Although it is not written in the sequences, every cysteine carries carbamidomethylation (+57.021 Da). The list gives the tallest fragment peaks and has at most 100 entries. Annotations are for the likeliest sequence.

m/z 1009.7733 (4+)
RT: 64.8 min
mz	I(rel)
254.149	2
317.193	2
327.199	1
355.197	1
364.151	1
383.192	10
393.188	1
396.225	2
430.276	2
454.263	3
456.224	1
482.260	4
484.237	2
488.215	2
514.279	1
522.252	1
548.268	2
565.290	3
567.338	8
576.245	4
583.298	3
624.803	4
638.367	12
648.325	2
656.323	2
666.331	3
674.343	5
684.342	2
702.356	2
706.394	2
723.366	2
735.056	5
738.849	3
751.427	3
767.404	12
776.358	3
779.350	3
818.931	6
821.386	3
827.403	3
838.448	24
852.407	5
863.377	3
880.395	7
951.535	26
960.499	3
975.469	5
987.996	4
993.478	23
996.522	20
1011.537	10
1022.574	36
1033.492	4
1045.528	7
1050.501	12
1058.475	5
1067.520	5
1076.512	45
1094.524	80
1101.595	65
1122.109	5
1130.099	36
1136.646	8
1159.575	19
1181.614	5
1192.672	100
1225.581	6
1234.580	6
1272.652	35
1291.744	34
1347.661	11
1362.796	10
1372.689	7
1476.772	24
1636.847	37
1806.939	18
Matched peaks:
317.193,y3
430.276,y4
567.338,y5
638.367,y6
767.404,y7
838.448,y8
951.535,y9
1022.574,y10
1192.672,y12
1291.744,y13
1362.796,y14
1636.847,y16
818.931,y16²⁺
1806.939,y18
996.522,y20²⁺
1101.595,y22²⁺
1130.099,y23²⁺
393.188,b4
880.395,b8
993.478,b9
1094.524,b10
624.803,b12²⁺
1347.661,b13
674.343,b13²⁺
738.849,b14²⁺
987.996,y20-NH3²⁺
863.377,b8-NH3
975.469,b9-H2O
1076.512,b10-H2O
254.149,int. PGV
355.197,int. TPGV
383.192,int. PGVE
396.225,int. PLGQ
482.260,int. PGVEV
488.215,int. PENF
Rank 1: TPGHPENFLTPGVEVTTGPLGQGICNAVGLALAEAHLAAR, 0.99
Theoretical neutral mass: 4035.0636 Da | Backbone bonds with an ion: 23 of 39

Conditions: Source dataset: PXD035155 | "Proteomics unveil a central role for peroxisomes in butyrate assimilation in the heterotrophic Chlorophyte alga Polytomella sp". Origin (species): Polytomella sp. SAG 198.80. Conditions of this sample: strain: SAG 198.80; material: cells; medium: HBP medium with butyrate (1 gC/L); time: exponential growth phase. The peptides come from proteins digested with trypsin. The spectra were recorded on Q Exactive HF.